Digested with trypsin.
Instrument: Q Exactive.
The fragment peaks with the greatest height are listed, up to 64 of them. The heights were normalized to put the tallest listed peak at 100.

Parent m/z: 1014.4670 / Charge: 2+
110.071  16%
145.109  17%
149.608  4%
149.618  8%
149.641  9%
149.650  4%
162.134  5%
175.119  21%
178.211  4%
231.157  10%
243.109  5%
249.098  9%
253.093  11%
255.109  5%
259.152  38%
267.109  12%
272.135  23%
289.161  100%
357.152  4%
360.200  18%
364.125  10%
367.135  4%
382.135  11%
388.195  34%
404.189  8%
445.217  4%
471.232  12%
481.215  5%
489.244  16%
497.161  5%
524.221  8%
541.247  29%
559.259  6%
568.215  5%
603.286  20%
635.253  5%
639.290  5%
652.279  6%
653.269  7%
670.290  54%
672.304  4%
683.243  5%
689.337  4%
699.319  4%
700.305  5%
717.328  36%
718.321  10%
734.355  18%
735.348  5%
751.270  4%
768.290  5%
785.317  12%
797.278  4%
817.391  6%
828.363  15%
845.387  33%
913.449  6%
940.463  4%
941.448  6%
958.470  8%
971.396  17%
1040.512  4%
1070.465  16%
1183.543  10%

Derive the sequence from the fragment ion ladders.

The precursor appears at m/z 1014.4670 with charge 2+; its neutral mass is 2026.919 Da.

y series from the C-terminal end, starting value H2O + H+ (19.018):
y1 175.119: +156.101 = R
y2 289.161: +114.042 = N
y3 404.189: +115.028 = D
y4 541.247: +137.058 = H
y5 670.290: +129.043 = E
y6 785.317: +115.027 = D
y7 971.396: +186.079 = W
y8 1070.465: +99.069 = V
y9 1183.543: +113.078 = L/I
Going from the last y ion to the whole peptide (MH+): 844.38 = an unresolved gap

Starting from a proton (1.007), the b series reads from the N-terminus:
b1 259.152: +258.145 = N with the terminal +144.10
b2 388.195: +129.043 = E
b3 489.244: +101.049 = T
b4 603.286: +114.042 = N
b5 717.328: +114.042 = N
b6 845.387: +128.059 = Q
b7 958.470: +113.083 = L/I

The peptide [+144.1021]-NETNNQIVWDEHDNR is the match, with a theoretical mass of 2026.921 Da. The steps do not tell L from I, so the letters chosen there are not shown by the ladders.

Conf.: confident
Assigned peaks:
- y2+, 289.161
- y5+, 670.290
- b1+, 259.152
- b5+, 717.328
- b2+, 388.195
- b6+, 845.387
- y4+, 541.247
- y2-NH3+, 272.135
- y1+, 175.119
- b4+, 603.286
- a2+, 360.200
- cleaved tag, 145.109
- y7+, 971.396
- y8+, 1070.465
- imm. H, 110.071
- b3+, 489.244
- b6-NH3+, 828.363
- y6+, 785.317
- internal-EH, 267.109
- b3-H2O+, 471.232
- internal-HD, 253.093
- internal-DEH, 382.135
- y9+, 1183.543
- a1+, 231.157
- internal-DEH-H2O, 364.125
- internal-EH-H2O, 249.098
- y4-NH3+, 524.221
- y3+, 404.189
- b7+, 958.470
- y5-NH3+, 653.269
- b7-NH3+, 941.448
- a6+, 817.391
- y5-H2O+, 652.279
- internal-NQ, 243.109
- b5-NH3+, 700.305
- internal-DEHD, 497.161
- internal-WDEH, 568.215
- y6-NH3+, 768.290
- b5-H2O+, 699.319
- a5+, 689.337
- internal-NNQ, 357.152
- internal-HDN, 367.135
- b8-NH3+, 1040.512
- b7-H2O+, 940.463